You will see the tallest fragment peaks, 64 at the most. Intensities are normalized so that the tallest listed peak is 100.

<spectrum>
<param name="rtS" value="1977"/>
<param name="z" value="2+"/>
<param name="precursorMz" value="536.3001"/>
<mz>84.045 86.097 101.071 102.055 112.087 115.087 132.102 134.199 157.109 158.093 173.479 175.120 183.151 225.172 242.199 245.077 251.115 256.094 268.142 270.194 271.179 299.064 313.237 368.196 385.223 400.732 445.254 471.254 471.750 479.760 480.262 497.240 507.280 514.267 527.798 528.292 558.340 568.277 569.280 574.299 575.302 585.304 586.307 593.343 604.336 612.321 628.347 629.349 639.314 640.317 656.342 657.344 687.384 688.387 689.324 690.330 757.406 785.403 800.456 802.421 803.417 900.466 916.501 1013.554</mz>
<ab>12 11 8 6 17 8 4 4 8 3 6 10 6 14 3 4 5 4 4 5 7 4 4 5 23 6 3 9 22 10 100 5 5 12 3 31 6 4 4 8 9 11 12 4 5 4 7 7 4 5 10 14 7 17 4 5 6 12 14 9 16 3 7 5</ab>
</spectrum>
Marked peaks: {"immonium E-H2O": 84.045, "immonium L/I": 86.097, "immonium Q": 101.071, "immonium E": 102.055, "immonium R-NH3": 112.087, "y1": 132.102, "a2": 242.199, "b2": 270.194, "y2-NH3": 271.179, "b3-NH3": 368.196, "b3": 385.223, "b4-NH3": 497.240, "b4": 514.267, "y5": 558.340, "b5-NH3": 568.277, "b5": 585.304, "a6": 628.347, "b6-NH3": 639.314, "b6": 656.342, "y6": 687.384}
Potential peptides: {"RLDEAAQRL": "99%"}
PTMs: none; Molecular formula: C44H78N16O15; Calculated mass: 1070.5833 Da; Mass error: +2.2 ppm; Matched intensity: 27%; Bonds covered: 6 of 8; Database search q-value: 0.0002; Source protein: Pre-mRNA-splicing factor SYF1 (XAB2, Q9HCS7); Location: 192-200; Species: Homo sapiens

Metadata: The material is from Homo sapiens. Conditions of this sample: run type: fraction series; strain: SK-N-MC expressing HLA-A*02:01; material: cells; health: Ewing sarcoma; treatment: interferon gamma; dose: 100 IU/mL; time: 24 h; extract: HLA class I peptides (bb7.2 immunoprecipitation); fraction: 3. The workflow contained no protease digestion step. The spectra come from Orbitrap Fusion, and fragmentation was by HCD.